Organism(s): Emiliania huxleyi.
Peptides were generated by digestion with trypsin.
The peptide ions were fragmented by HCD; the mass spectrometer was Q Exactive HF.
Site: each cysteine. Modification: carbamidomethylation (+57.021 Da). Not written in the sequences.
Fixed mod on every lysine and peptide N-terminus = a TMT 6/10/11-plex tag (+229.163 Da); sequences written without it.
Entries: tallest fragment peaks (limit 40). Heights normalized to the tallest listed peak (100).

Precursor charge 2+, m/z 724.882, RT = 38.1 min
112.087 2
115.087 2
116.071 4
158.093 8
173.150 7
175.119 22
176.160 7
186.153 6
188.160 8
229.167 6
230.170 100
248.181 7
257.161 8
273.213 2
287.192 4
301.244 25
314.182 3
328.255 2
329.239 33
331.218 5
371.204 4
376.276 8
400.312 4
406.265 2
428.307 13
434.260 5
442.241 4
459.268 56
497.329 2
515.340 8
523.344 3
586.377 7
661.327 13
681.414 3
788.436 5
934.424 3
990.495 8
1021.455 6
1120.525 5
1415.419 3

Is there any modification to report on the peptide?
None to report.

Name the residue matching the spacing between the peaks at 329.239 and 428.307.
Gap 99.068: valine (V), residue mass 99.068.

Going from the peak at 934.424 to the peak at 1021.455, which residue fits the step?
The interval measures 87.031 and matches serine (S), residue mass 87.032.

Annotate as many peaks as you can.
y1+ +R (175.119); y5+ (459.268); y7+ +SD (661.327); y10+ +ASD (934.424); y11+ +S (1021.455); y12+ +V (1120.525); b1+ +V (329.239); b2+ +V (428.307); b3+ +S (515.340); b4+ +A (586.377); b6+ +SD (788.436); b8+ +SD (990.495); y1-NH3+ (158.093); y2-NH3+ (257.161); y3-NH3+ (314.182); y4-NH3+ (371.204); y5-NH3+ (442.241); b3-H2O+ (497.329); a1+ (301.244); a2+ (400.312); imm. R-NH3 (112.087); cleaved tag (230.170)

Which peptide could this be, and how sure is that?
VVSASDSDAGGVR
Match probability: 0.99

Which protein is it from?
Prokaryotic-type class I peptide chain release factors domain-containing protein (EHUX00137_LOCUS18569, A0A7S3WDA9), residues 228 to 240 (other genes whose proteins hold it: 2).

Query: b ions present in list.
b1, b2, b3, b4, b6 and b8.

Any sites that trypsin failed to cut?
There are none.